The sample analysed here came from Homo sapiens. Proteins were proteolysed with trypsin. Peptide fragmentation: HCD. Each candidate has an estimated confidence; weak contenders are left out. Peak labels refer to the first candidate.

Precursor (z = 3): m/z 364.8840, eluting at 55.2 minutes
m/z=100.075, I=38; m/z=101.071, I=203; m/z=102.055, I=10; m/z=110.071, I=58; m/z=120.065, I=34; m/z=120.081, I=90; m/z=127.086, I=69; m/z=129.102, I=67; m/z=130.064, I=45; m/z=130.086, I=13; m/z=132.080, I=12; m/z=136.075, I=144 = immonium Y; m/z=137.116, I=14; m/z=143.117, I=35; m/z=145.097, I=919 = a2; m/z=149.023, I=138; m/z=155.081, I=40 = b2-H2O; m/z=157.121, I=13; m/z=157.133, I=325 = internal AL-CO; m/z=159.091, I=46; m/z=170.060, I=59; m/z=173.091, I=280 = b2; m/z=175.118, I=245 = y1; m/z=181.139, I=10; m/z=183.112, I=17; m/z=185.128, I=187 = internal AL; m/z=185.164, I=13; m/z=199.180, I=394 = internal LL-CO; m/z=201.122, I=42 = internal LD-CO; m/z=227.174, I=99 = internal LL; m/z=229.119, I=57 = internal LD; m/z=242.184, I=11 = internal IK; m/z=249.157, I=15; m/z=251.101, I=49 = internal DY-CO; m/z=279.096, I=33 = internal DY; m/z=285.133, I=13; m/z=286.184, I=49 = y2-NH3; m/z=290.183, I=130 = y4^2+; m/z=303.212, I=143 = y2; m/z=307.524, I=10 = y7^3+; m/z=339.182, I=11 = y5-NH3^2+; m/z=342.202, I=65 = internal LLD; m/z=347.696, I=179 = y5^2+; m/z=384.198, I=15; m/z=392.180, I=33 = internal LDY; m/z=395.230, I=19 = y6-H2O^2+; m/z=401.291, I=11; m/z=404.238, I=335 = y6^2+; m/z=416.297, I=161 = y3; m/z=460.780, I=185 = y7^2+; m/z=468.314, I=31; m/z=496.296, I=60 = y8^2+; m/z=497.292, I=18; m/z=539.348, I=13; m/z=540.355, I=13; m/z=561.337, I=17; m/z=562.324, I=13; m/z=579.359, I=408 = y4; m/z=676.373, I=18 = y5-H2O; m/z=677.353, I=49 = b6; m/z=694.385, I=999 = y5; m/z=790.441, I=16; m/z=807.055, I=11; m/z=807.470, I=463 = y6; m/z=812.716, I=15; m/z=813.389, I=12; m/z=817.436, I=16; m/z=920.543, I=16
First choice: TALLDYIKR, 99%
PTMs: none
Theoretical neutral mass: 1091.6339 Da
Backbone bonds with an ion: 8 of 8
From protein: Spatacsin (SPG11, Q96JI7)
Residues: 2201-2209
Species: Homo sapiens